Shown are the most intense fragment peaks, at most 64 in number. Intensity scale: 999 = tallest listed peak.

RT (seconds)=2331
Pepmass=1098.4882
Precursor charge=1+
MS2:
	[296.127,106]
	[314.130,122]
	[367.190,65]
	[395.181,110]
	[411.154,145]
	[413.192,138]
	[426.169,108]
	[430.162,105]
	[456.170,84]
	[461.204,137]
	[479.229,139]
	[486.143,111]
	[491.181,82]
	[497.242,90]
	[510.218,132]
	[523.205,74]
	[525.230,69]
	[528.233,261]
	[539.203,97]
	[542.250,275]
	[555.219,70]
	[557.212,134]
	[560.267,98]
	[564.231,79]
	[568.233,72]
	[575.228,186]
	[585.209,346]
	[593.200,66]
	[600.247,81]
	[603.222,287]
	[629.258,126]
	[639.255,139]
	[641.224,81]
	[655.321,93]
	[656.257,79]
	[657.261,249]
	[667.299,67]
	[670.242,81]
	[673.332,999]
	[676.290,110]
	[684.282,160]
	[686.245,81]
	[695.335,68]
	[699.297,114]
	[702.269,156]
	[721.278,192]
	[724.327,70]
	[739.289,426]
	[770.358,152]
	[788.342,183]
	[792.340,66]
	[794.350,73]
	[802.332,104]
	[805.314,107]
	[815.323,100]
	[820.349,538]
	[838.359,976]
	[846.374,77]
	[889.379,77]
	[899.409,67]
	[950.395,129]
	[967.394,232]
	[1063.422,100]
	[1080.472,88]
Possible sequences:
  FYDPDTVEL (almost certain, 99%)
Mods: none | Monoisotopic mass: 1097.4917 Da | Precursor error: -9.8 ppm | Backbone bonds with an ion: 6 of 8 | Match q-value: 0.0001 | Stretches of unproven order: F1-Y2, D5-T6
Labelled peaks: y6 = 673.332, b7 = 838.359, b7-18 = 820.349, b6 = 739.289, b8 = 967.394, b6-18 = 721.278, y7 = 788.342, y7-18 = 770.358, PDTV internal = 413.192, PDT internal = 314.130, b3 = 426.169, y6-18 = 655.321, prec-18 = 1080.472, b4 = 523.205

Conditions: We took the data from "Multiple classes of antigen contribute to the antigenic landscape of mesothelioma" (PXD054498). Species sampled: Homo sapiens. Sample details: material: pleural effusion cells; clinical group: epithelioid malignant pleural mesothelioma; extract: HLA class I peptides (W6/32 immunoprecipitation). Data were acquired on peptides that had not been treated with a protease. Source instrument: Bruker Daltonics timsTOF series.